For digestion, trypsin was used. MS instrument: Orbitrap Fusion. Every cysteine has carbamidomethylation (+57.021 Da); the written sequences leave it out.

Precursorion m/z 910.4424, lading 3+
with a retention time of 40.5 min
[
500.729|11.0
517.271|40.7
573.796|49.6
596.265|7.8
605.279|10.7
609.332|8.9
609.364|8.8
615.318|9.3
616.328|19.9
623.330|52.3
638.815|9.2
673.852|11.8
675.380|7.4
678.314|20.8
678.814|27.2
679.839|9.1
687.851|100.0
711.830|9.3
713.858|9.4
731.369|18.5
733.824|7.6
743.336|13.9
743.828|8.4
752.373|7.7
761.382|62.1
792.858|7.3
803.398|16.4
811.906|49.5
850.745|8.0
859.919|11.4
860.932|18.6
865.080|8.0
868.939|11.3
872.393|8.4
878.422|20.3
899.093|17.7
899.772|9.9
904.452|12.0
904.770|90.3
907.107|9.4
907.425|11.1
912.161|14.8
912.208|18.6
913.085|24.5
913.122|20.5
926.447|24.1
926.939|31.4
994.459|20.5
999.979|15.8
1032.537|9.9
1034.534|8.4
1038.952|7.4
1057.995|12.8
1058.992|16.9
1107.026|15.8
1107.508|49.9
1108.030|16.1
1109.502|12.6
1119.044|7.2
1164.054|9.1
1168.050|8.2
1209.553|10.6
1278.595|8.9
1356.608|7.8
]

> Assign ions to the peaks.
y4+: 517.271
y6+: 731.369
y7+: 878.422
y9+: 1107.508
y11++: 678.314
y21++: 1168.050
b11+: 1032.537
b12++: 573.796
b13++: 623.330
b14++: 687.851
b15++: 761.382
b16++: 811.906
b17++: 868.939
b18++: 926.447
b19++: 999.979
b21++: 1107.026
b22++: 1164.054
y10-NH3++: 596.265
y12-H2O++: 733.824
b15-H2O++: 752.373
b16-NH3++: 803.398
b17-H2O++: 859.919
prec-H2O+++: 904.452
prec-NH3+++: 904.770
y11++ isotope: 678.814

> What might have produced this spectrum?
1. VPVVGGHSEAVNVEFTNDFDVNEVR [98%]